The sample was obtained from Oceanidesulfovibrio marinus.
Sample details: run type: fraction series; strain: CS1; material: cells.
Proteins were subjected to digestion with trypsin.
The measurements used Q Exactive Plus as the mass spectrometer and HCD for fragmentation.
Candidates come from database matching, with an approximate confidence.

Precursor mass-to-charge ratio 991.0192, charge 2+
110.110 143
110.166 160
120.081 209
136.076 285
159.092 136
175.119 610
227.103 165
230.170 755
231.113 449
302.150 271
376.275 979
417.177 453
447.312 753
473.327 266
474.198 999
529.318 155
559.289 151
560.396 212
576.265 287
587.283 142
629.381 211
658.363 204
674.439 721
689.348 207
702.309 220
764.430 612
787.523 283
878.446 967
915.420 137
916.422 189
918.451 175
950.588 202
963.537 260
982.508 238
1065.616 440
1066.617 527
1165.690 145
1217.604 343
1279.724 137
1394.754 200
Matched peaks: y1 at 175.12, y6 at 764.43, b3 at 576.27, b4 at 689.35, b6 at 918.45, b9 at 1217.60, p-NH3 2+ at 982.51, immonium Y at 136.08, tag ion at 230.17
Possible identities:
1. (+229.16)-GC(+57.02)ELTQIADYLALER, probability 90%
Chemical formula: C83[13C]4H142N21[15N]O28S
Monoisotopic mass: 1980.0189 Da
Intensity explained: 25%
Backbone bonds with an ion: 5 of 14
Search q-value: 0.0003
Precursor neutral mass: 1980.024 Da
Order not fixed by the main ion series: G1-E3, T5-Q6, I7-D9, Y10-E14